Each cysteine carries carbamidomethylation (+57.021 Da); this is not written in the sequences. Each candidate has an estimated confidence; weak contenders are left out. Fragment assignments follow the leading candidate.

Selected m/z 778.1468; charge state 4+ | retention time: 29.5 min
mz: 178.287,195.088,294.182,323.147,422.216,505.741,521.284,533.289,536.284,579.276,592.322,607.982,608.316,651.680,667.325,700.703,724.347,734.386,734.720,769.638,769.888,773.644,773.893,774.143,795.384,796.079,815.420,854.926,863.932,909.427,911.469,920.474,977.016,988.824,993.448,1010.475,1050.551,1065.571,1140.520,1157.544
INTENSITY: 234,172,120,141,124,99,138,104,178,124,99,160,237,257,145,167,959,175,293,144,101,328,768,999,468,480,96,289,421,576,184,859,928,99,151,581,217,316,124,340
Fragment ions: y2 294.182, y4 536.284, y5 667.325, y6 724.347, y7 795.384, y8 909.427, y9 1010.475, y9^2+ 505.741, y10 1157.544, y10^2+ 579.276, b2 195.088, b3 323.147, b4 422.216, b5 521.284, b6 592.322, b11 1065.571, b11^2+ 533.289, b17^2+ 863.932, b18^2+ 920.474, b19^2+ 977.016, b19^3+ 651.680, b20^2+ 1050.551, b20^3+ 700.703, b21^3+ 734.386, b23^3+ 796.079, y9-NH3 993.448, y10-NH3 1140.520, b17-H2O^2+ 854.926, b18-H2O^2+ 911.469, parent-H2O^4+ 773.644, parent-NH3^4+ 773.893, b21^3+ 13C 734.720, parent-NH3^4+ 13C 774.143
First choice: GHQVVASSSLVPHNDPTLLFTNAGMNQFK [confident]
Calculated monoisotopic mass: 3108.5451 Da
Bonds covered: 16 of 28
Source protein: Alanine--tRNA ligase (alaS, Q8X3W8)
Residues: 20-48

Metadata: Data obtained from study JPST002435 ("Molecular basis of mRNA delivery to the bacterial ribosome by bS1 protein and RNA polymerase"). The sample was obtained from Escherichia coli. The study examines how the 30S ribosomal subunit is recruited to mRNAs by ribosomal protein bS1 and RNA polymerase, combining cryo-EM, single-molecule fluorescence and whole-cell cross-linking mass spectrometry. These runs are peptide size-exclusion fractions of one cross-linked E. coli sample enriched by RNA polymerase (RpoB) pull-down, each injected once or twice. Proteins were subjected to digestion with trypsin. Measured on Orbitrap Fusion Lumos (HCD).